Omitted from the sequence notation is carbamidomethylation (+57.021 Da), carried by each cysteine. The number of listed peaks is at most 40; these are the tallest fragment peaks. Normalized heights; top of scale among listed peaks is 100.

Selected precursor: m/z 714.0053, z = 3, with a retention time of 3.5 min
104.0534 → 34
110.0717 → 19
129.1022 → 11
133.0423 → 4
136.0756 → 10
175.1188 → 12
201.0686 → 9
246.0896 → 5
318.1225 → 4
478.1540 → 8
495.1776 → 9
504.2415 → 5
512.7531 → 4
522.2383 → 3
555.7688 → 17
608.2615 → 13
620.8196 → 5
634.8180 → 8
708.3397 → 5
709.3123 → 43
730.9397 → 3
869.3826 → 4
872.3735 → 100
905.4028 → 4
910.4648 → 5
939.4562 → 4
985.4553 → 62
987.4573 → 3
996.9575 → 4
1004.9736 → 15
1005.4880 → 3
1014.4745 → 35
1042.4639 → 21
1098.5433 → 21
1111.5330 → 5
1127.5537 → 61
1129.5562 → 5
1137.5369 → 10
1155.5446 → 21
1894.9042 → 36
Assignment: MNGTCRKGHLIYTLCCR
Match confidence: fairly high, 85%
Lower-ranked matches: MNGTCRKGHLLYTLCCR - very low, 15%
Mass alone cannot separate the I and L versions.
Modifications: only the fixed ones; Formula: C87H146N30O25S4; Calculated monoisotopic mass: 2138.9958 Da; Matched intensity: 85%; Backbone bonds with an ion: 10 of 16; Order taken from the database: G3-G8
Annotation (first sequence):
  104.05 immonium M
  110.07 immonium H
  133.04 immonium C(cam)
  136.08 immonium Y
  175.12 y1
  246.09 b2
  318.12 y2-NH3
  478.15 y3-NH3
  495.18 y3
  608.26 y4
  634.82 b11^2+
  709.31 y5
  872.37 y6
  905.40 b8
  985.46 y7
  1004.97 y16^2+
  1014.47 a9
  1042.46 b9
  1098.54 y8
  1127.55 a10
  1137.54 b10-H2O
  1155.54 b10
  1894.90 y15

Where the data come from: The specimen is from Mus musculus. The study asks whether raised plasma GLP-1 and PYY after bariatric surgery come from changes in gut hormone production. Peptides were profiled in stomach, intestinal regions and pancreas of mice after vertical sleeve gastrectomy or sham surgery. Tissue homogenised in 6M guanidine HCl, proteins precipitated with 80% acetonitrile, HLB micro-elution SPE, reduction and alkylation; nano and normal flow LC-MS/MS on Ultimate 3000 with Q Exactive Plus, data-dependent acquisition, intact peptide search. Undigested sample; no protease applied.